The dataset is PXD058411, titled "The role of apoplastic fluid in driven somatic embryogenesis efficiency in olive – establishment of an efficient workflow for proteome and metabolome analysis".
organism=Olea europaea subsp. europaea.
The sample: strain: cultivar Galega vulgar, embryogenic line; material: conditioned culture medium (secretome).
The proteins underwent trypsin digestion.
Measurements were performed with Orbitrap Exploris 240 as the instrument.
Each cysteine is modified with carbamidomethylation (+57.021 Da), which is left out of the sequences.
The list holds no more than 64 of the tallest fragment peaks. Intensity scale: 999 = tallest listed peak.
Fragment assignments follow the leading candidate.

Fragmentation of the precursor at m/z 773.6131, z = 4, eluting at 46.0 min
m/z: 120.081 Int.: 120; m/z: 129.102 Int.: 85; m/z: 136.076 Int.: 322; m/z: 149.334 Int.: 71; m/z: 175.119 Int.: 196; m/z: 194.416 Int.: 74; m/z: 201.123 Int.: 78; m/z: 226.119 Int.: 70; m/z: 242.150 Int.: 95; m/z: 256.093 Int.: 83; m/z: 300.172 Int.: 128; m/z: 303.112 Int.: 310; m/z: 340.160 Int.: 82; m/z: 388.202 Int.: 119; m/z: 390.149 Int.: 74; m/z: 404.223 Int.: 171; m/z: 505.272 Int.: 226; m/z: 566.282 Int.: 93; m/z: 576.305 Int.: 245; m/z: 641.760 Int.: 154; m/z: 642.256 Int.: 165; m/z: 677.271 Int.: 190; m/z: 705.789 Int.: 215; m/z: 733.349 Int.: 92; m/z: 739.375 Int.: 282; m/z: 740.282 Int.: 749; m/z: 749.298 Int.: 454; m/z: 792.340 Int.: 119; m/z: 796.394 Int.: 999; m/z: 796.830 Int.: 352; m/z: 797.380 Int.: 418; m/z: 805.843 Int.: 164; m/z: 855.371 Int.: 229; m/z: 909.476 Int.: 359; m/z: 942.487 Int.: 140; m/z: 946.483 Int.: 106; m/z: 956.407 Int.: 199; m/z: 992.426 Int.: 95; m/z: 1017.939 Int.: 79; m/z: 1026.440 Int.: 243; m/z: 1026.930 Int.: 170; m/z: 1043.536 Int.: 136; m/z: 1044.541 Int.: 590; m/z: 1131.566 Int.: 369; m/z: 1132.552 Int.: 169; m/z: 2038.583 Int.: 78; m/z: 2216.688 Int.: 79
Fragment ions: 136.076 imm. Y, 175.119 y1+, 201.123 internal-SI, 340.160 internal-THT, 404.223 y4+, 505.272 y5+, 576.305 y6+, 641.760 b13++, 642.256 b13++ M+1, 677.271 b14++, 705.789 b15++, 739.375 y7+, 740.282 b16-H2O++, 749.298 b16++, 796.394 y8+, 796.830 b17-H2O++, 805.843 b17++, 855.371 b18++, 909.476 y9+, 956.407 b20++, 1026.440 b22-H2O++
Candidate peptides:
- DDDGHGTHTSSTAAGSIVSDASLLGYATGTAR (prob. 90%)
Molecular formula: C126H199N39O52
Calculated monoisotopic mass: 3090.4126 Da
Error: +3.4 ppm
Matched intensity: 61%
Bond coverage: 14 of 31
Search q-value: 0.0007
Order not fixed by the main ion series: D1-A13, S19-D20, A21-L23, G29-A31